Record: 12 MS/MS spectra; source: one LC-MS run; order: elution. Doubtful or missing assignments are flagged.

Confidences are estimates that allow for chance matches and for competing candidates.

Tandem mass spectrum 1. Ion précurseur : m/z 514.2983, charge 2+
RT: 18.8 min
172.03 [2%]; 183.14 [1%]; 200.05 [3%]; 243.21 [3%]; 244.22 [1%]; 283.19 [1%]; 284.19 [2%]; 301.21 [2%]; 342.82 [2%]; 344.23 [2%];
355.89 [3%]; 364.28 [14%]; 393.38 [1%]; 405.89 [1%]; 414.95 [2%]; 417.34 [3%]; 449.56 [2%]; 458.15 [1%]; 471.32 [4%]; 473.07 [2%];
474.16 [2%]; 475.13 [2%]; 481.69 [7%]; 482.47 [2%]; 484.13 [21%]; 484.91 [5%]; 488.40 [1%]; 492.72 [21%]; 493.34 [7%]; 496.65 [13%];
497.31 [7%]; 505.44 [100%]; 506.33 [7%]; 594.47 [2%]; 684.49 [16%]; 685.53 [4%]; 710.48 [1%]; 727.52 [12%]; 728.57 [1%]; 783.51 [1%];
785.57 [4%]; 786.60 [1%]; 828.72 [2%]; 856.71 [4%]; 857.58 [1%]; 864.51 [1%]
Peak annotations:
mz,ion
172.03,a2
200.05,b2
284.19,b3-NH3
364.28,y7^2+
417.34,y3
505.44,parent-H2O^2+
594.47,b7-NH3
727.52,y7
728.57,y7 isotope
What it could be:
#1 QATPGGVVK(+43.01)K	long shot

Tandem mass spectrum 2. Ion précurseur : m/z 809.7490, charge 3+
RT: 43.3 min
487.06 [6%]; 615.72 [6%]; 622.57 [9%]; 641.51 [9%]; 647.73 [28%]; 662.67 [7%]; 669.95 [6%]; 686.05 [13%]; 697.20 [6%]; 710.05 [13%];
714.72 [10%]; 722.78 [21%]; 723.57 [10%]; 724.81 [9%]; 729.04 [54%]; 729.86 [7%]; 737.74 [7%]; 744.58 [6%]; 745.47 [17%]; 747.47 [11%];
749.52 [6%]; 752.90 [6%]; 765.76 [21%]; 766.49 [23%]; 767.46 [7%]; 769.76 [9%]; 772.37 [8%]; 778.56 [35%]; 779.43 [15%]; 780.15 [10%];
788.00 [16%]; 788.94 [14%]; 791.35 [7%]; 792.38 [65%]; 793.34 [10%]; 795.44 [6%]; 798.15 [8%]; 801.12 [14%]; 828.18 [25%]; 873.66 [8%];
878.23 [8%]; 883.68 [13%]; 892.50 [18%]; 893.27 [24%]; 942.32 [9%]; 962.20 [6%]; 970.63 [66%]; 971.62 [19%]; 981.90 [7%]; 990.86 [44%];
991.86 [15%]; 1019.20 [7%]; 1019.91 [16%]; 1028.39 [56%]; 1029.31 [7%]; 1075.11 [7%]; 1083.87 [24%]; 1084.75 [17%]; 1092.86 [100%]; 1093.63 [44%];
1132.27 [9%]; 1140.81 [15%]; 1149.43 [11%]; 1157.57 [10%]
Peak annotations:
mz,ion
487.06,b4
615.72,y11^2+
710.05,y13^2+
729.04,y20^3+
772.37,b7
778.56,y14^2+
828.18,y15^2+
883.68,b16^2+ or y16-H2O^2+
892.50,y16^2+
942.32,y17^2+
970.63,y18^2+
990.86,b18^2+
1019.20,y19-H2O^2+
1028.39,y19^2+
1092.86,y20^2+
1140.81,b21^2+
1157.57,y21^2+
What it could be:
#1 LEEDGVEVHTSSRLGRVDQTAK as its M+1 isotope	near certain
Explained intensity: 43%; Organism: Bacillus subtilis

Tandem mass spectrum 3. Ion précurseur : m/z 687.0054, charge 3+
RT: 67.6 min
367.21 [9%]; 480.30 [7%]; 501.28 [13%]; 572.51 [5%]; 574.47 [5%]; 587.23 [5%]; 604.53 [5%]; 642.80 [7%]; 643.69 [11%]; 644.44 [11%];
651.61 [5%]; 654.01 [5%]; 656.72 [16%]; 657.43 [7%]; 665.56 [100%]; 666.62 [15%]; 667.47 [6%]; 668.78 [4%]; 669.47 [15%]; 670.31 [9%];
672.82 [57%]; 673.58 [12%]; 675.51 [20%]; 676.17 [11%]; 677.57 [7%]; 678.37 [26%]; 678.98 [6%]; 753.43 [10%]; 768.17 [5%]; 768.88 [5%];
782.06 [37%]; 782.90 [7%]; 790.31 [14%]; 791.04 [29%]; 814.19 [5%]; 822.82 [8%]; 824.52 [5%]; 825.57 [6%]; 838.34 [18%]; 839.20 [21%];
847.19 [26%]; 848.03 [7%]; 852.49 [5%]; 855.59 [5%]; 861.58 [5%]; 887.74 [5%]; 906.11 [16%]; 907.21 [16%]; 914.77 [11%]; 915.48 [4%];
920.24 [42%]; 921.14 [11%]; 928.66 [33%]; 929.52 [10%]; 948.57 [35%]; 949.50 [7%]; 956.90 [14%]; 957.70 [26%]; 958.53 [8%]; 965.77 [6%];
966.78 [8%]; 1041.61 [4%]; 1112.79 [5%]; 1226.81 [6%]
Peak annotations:
mz,ion
367.21,y3
480.30,y4
604.53,b9^2+
643.69,y16^3+
654.01,b10^2+
672.82,y12^2+
678.37,y6-H2O
753.43,y7
790.31,b13^2+
847.19,b14^2+
852.49,y8
928.66,b15^2+
956.90,b16^2+
What it could be:
#1 (+43.01)-SREWNRTAYVGSELYGK	long shot

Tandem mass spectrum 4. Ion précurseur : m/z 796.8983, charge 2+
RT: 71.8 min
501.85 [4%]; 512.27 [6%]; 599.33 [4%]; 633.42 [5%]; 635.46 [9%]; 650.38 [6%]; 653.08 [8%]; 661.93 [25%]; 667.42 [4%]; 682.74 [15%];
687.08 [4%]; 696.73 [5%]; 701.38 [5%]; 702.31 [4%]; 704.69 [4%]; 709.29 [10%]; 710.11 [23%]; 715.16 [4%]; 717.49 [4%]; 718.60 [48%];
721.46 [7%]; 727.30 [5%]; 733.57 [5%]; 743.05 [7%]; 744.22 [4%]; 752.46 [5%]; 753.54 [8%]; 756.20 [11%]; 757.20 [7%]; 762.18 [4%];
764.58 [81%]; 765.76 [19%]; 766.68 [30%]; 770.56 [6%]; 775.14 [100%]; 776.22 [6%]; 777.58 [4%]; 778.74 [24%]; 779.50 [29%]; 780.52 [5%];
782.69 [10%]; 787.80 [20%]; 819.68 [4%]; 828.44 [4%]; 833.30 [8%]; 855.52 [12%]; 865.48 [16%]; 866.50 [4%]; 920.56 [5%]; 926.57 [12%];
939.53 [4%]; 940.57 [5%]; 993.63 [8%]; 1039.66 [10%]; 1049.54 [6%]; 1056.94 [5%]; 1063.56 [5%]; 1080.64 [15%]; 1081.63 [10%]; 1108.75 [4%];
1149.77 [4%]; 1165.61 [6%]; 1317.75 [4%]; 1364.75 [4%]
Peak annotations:
mz,ion
635.46,y5
650.38,b6-NH3
667.42,b6
721.46,b7-NH3
777.58,b8-H2O
787.80,parent-H2O^2+
855.52,y7
926.57,y8
940.57,b9-H2O
1039.66,y9
1364.75,y12
What it could be:
#1 NNPDILAGYTEKSK(+43.01)	long shot

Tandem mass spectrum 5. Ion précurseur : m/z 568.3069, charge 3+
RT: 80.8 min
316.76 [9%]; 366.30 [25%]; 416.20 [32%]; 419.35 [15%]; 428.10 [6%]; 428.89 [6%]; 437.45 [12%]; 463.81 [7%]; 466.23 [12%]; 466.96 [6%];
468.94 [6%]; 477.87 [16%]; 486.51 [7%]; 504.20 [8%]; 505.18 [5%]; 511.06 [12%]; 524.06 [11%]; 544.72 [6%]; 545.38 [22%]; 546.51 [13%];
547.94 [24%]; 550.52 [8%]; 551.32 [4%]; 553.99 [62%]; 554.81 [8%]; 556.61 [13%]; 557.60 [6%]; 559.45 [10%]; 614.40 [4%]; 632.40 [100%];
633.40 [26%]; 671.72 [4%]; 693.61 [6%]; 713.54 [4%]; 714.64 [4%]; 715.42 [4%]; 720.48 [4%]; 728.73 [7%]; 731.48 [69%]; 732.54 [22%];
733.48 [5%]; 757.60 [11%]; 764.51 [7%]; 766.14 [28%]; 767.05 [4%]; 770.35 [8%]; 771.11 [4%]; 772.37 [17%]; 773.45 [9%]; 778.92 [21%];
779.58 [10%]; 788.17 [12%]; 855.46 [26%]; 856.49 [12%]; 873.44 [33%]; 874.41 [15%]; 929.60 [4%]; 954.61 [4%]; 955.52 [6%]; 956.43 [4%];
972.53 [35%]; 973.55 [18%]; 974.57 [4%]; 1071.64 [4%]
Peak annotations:
mz,ion
316.76,y5^2+
366.30,y6^2+
416.20,y3 or y7^2+
437.45,b7^2+
466.23,y8^2+
477.87,b8-H2O^2+
511.06,y13^3+
524.06,y9^2+
545.38,y4
614.40,y5-H2O
632.40,y5
633.40,y5 isotope
713.54,y6-H2O
731.48,y6
732.54,y6 isotope
766.14,y13^2+
772.37,b6
773.45,b6 isotope
778.92,b13^2+
855.46,b7-H2O
856.49,b7-H2O isotope
873.44,b7
874.41,b7 isotope
955.52,b8-NH3
956.43,b8-NH3 isotope
972.53,b8
973.55,b8 isotope
1071.64,b9
What it could be:
#1 (+43.01)-ETNRIDTVVSELRK	very likely
Mass error: -1.2 ppm; Explained intensity: 66%; Organism: Bacillus subtilis

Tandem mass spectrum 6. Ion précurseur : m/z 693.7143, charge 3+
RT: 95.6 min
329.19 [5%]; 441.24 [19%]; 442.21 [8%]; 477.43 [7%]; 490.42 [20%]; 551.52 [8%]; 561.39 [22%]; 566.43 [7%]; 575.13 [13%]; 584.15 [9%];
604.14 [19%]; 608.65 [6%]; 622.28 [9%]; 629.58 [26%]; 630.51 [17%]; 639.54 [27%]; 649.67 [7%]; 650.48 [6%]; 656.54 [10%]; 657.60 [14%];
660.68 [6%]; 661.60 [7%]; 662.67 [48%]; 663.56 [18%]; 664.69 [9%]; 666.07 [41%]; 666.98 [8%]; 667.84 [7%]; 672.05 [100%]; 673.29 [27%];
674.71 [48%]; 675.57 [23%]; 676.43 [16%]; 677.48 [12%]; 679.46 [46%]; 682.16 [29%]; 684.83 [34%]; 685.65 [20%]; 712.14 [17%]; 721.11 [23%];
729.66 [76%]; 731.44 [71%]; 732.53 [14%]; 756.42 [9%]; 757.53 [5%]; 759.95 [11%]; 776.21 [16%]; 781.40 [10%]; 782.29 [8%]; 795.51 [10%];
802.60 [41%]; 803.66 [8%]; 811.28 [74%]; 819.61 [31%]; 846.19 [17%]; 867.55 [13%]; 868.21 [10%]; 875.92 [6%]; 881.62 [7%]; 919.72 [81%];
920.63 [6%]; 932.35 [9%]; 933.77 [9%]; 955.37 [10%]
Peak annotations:
mz,ion
441.24,b4-H2O
490.42,y4
551.52,y10^2+
561.39,y5
566.43,b9-H2O^2+
622.28,b5
629.58,y11^2+
639.54,b10^2+
656.54,y6-H2O
666.07,b11-H2O^2+
674.71,y6
675.57,y6 isotope
729.66,y13^2+
731.44,y7
732.53,y7 isotope
759.95,b13^2+
795.51,b14^2+
802.60,y8
803.66,y8 isotope
811.28,y14^2+
867.55,y15^2+
932.35,y16^2+
What it could be:
#1 ESELYSLRK(+43.01)QAGIAPVFK	very likely
Mass error: +2.4 ppm; Explained intensity: 43%; Organism: Bacillus subtilis

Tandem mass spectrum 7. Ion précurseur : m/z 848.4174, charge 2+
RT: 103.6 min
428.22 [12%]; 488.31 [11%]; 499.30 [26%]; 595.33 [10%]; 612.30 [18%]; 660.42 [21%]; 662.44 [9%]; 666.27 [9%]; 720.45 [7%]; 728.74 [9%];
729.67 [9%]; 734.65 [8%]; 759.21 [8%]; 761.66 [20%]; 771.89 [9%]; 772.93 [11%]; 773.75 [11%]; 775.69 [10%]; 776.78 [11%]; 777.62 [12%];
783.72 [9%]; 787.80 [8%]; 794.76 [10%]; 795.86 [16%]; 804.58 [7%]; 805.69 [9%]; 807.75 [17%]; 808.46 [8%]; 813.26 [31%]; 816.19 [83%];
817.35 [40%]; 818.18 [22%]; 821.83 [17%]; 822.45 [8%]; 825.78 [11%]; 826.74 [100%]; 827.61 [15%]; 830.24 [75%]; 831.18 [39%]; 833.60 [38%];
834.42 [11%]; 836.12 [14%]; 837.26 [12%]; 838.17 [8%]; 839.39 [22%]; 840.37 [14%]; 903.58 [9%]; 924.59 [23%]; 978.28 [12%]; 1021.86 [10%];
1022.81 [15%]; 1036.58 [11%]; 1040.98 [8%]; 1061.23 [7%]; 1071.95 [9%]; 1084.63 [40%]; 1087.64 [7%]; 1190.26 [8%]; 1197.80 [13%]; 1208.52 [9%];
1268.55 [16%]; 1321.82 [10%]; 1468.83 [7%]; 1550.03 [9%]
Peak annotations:
mz,ion
428.22,b4
488.31,y4
499.30,b5
612.30,b6
660.42,y6
761.66,y7 or y14-H2O^2+
839.39,parent-H2O^2+
924.59,y8
1036.58,b9
1084.63,y9
1197.80,y10
1208.52,b11
1268.55,y11
1321.82,b12 or y12-H2O
1468.83,y13
What it could be:
#1 (+57.02)-VAEAAIC(+57.02)YTGDILDK	likely

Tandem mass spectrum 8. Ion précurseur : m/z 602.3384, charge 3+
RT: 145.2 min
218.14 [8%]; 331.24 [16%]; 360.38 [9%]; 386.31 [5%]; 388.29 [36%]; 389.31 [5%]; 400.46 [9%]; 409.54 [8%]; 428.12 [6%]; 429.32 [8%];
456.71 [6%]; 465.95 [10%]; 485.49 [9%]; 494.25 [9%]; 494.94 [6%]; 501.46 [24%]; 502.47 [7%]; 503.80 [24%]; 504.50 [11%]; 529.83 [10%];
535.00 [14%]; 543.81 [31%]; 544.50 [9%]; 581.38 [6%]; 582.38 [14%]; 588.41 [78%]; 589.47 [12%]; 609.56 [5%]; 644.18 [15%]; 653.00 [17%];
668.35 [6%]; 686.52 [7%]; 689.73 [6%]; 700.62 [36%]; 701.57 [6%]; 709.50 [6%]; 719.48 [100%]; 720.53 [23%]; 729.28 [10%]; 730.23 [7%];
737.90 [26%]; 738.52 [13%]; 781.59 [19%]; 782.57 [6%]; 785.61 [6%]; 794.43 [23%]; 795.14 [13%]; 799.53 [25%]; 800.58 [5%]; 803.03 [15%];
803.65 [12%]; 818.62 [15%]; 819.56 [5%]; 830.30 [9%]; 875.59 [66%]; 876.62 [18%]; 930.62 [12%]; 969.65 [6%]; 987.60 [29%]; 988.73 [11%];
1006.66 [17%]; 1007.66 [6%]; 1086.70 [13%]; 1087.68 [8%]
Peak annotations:
mz,ion
218.14,y2
331.24,y3
360.38,y7^2+
388.29,y4
389.31,y4 isotope
400.46,b7^2+
429.32,y9-H2O^2+
465.95,b8^2+
485.49,b9-H2O^2+
494.25,b9^2+
501.46,y5
502.47,y5 isotope
503.80,y10^2+
535.00,b10-H2O^2+
543.81,b10^2+
581.38,b5-H2O
582.38,b5-NH3
588.41,y6
589.47,y6 isotope
609.56,b11^2+
653.00,b12^2+
668.35,b6-H2O
686.52,b6
689.73,y13^2+
700.62,b13-H2O^2+
709.50,b13^2+
719.48,y7
720.53,y7 isotope
737.90,b14^2+
781.59,b7-H2O
785.61,b15-H2O^2+
799.53,b7
803.03,y15^2+
818.62,y8
819.56,y8 isotope
830.30,b16^2+
875.59,y9
876.62,y9 isotope
930.62,b8
969.65,b9-H2O
987.60,b9
988.73,b9 isotope
1006.66,y10
1007.66,y10 isotope
1086.70,b10
1087.68,b10 isotope
What it could be:
#1 TVNLK(+43.01)SIMGVMSLGIAK	very likely
Mass error: -0.9 ppm; Explained intensity: 83%; Organism: Bacillus subtilis

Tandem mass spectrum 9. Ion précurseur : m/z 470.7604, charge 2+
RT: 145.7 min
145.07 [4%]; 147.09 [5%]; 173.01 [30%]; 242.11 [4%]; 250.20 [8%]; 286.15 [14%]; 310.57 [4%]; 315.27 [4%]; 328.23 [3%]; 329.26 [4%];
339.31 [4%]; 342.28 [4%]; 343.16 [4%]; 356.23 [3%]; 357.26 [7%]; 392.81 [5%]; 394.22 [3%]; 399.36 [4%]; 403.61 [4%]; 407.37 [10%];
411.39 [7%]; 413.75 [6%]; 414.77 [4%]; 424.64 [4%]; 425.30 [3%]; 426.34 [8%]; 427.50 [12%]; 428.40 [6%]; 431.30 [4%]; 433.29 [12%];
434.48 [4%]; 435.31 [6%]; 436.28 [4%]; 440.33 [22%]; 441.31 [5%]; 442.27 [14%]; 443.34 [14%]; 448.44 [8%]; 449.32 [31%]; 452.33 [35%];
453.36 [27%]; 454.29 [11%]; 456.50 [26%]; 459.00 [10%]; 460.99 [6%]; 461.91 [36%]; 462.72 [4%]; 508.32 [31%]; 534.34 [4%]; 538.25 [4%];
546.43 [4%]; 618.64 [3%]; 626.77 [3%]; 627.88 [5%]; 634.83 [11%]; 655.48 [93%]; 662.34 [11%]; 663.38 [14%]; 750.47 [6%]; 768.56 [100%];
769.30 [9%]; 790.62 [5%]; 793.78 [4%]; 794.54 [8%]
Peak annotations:
mz,ion
145.07,a1
173.01,b1
286.15,b2
328.23,y5^2+
407.37,y3
433.29,b3
434.48,b3 isotope
461.91,parent-H2O^2+
508.32,y4
534.34,b4
655.48,y5
663.38,b5-H2O
750.47,y6-H2O
768.56,y6
794.54,b6
What it could be:
#1 (+43.01)-EIFTFLK	very likely
Mass error: -0.3 ppm; Explained intensity: 48%; Organism: Bacillus subtilis

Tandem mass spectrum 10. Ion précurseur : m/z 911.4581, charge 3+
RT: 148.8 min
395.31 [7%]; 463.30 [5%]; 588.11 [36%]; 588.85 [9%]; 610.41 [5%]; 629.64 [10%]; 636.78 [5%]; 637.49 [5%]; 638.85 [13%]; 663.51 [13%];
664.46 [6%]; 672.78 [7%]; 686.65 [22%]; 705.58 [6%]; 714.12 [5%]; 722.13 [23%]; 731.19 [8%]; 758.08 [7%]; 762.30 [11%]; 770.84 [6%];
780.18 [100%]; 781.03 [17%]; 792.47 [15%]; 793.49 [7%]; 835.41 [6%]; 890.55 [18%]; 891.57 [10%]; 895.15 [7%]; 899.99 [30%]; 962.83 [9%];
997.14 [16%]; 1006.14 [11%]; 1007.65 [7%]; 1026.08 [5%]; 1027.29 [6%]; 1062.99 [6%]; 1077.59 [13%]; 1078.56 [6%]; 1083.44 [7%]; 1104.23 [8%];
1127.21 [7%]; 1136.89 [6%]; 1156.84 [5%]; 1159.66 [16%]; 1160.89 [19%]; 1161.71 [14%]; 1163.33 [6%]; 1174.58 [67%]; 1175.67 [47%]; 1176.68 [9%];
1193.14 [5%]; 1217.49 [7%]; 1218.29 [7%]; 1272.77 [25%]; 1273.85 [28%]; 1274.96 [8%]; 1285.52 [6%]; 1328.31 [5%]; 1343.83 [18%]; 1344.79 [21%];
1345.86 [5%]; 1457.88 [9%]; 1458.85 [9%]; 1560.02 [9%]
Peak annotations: -
What it could be: unassigned

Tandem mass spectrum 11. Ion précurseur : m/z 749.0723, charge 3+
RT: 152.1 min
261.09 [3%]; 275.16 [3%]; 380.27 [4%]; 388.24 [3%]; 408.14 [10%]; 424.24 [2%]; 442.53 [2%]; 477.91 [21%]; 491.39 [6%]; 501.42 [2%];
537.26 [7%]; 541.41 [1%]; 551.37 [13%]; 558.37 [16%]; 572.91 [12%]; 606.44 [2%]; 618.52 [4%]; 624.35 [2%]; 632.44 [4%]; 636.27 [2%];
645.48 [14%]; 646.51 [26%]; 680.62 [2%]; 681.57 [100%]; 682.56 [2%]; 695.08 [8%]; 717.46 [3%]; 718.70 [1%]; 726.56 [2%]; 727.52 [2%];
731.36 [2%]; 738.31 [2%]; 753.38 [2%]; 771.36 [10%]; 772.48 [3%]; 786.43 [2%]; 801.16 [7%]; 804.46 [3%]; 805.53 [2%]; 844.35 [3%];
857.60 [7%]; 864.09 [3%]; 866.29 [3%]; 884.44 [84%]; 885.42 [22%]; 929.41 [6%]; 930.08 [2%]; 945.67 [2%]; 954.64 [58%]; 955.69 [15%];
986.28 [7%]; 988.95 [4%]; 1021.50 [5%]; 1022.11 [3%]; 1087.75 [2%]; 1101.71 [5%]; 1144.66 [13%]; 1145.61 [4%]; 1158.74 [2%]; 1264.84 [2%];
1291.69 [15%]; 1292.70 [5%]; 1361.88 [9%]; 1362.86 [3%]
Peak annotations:
mz,ion
275.16,y3
388.24,y4
424.24,b3
477.91,y10^2+
491.39,b8^2+
501.42,y5
537.26,b4
551.37,y11^2+
558.37,y6
572.91,b9^2+
624.35,b5
645.48,y7
646.51,b10^2+
681.57,y13^2+
695.08,b11^2+
753.38,b6-H2O
771.36,b6
772.48,b6 isotope
801.16,b13^2+
857.60,y9
864.09,b15-H2O^2+
884.44,b7
885.42,b7 isotope
954.64,y10
955.69,y10 isotope
986.28,b17^2+
1021.50,b18^2+
1101.71,y11
1144.66,b9
1145.61,b9 isotope
1264.84,y12
1291.69,b10
1292.70,b10 isotope
1361.88,y13
1362.86,y13 isotope
What it could be:
#1 (+43.01)-EHNISFIPYFPLVSGLLAGK	likely

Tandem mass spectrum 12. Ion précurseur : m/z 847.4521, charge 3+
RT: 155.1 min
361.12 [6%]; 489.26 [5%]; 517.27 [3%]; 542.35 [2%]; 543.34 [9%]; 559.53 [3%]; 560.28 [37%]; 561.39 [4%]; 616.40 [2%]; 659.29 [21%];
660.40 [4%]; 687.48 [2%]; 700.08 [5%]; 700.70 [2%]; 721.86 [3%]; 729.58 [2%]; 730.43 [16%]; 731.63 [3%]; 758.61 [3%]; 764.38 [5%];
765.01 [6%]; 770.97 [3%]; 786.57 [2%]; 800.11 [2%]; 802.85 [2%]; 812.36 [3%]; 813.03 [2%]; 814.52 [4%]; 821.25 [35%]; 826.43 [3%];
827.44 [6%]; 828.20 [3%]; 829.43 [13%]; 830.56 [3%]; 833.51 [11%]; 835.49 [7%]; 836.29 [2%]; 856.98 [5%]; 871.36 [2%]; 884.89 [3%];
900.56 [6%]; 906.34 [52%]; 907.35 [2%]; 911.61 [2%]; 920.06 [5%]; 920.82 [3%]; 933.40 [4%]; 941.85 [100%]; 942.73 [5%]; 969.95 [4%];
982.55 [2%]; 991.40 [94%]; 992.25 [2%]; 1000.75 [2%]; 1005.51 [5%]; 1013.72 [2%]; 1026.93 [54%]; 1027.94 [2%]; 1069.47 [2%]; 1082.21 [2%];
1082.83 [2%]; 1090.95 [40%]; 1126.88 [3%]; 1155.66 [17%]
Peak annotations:
mz,ion
361.12,b3
489.26,b4
543.34,y5
560.28,b5
561.39,b5 isotope
659.29,b6
660.40,b6 isotope
758.61,y7
770.97,b14^2+
941.85,y17^2+
991.40,y18^2+
1026.93,y19^2+
1090.95,y20^2+
What it could be:
#1 (+43.01)-GMEQAVNVAIENLKEISKPIEGK	very likely
Mass error: +1.1 ppm; Explained intensity: 57%; Organism: Bacillus subtilis

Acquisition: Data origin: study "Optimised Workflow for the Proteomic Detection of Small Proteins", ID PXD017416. Taxon: Bacillus subtilis subsp. subtilis str. 168. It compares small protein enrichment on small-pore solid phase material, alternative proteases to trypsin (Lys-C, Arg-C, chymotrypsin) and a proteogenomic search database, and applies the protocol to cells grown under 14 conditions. Conditions of this sample: strain: 168 trp+; material: cells; extract: Lys-C digest; method: LTQ Orbitrap Elite, CID. The digesting enzyme was trypsin. Ion dissociation was performed by CID. The fragment scans are low resolution (about ±0.5 m/z).